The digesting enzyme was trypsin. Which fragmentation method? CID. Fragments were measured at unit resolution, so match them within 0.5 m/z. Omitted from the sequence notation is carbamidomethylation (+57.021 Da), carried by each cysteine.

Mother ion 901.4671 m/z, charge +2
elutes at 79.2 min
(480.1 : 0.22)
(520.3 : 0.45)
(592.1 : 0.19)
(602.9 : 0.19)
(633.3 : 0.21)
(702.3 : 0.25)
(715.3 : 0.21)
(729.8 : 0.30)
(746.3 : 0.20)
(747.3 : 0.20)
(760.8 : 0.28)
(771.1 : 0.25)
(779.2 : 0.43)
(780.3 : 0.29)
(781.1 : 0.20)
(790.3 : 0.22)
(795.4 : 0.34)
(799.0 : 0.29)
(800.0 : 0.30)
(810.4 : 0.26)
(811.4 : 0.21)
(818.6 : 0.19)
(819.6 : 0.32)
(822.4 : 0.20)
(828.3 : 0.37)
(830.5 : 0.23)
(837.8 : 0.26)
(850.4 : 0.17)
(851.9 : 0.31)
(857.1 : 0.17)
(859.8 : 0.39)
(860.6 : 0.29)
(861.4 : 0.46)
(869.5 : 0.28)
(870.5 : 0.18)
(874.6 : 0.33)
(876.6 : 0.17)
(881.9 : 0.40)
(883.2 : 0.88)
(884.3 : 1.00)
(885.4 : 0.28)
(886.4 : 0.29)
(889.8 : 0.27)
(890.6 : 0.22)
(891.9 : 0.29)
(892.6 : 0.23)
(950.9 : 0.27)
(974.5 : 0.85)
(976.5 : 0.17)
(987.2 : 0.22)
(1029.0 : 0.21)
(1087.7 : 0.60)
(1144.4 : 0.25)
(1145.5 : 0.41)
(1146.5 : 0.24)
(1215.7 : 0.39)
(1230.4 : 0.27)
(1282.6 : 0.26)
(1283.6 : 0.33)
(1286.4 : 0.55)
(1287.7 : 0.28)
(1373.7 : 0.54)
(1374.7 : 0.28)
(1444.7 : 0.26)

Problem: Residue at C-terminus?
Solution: Arginine (R).

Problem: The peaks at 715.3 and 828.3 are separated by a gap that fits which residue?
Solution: Gap 113.0: leucine or isoleucine (L/I), residue mass 113.1.

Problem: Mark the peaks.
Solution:
520.3 y4
633.3 y5 +L
746.3 y6 +L
861.4 y7 +D
974.5 y8 +I
1087.7 y9 +I
1215.7 y10 +Q
1373.7 y12 +SA
1444.7 y13 +A
715.3 b9
828.3 b10 +I
1282.6 b14
810.4 b10-H2O
892.6 prec-H2O²⁺
1374.7 y12 13C

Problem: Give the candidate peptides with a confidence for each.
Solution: SGAAAASAQIIDLLEDTR (confident, 99%)

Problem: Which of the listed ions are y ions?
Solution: y4, y5, y6, y7, y8, y9, y10, y12 and y13.

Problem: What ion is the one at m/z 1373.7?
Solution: The signal at m/z 1373.7 corresponds to y12, namely the last 12 residues (SAQIIDLLEDTR), charge 1+.

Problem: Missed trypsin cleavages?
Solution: Count: 0.